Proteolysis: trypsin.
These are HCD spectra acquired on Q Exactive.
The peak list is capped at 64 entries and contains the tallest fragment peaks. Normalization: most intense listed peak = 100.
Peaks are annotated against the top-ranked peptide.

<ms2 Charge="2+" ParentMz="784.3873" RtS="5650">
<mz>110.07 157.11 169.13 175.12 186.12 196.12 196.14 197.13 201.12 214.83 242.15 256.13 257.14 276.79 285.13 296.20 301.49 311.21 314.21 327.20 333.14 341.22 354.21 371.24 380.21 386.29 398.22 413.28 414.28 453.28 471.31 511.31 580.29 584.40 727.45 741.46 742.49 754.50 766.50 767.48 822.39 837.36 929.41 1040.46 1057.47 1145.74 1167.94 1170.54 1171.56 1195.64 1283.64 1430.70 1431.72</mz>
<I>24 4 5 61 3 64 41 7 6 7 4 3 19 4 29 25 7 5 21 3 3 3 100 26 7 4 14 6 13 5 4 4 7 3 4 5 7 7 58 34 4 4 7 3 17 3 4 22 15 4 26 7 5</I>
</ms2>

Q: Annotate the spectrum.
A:
  110.07 immonium H
  157.11 y1-18
  175.12 y1
  257.14 a2
  285.13 b2
  380.21 b3-18
  398.22 b3
  511.31 b4
  580.29 y4
  929.41 y7
  1040.46 y8-17
  1057.47 y8
  1170.54 y9
  1283.64 y10
  1430.70 y11

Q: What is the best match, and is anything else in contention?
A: HFIIQYADNQYR, 99%

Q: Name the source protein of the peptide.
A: Tyrosine-protein kinase (FER, E1C7Z1, Gallus gallus), residues 504 to 515.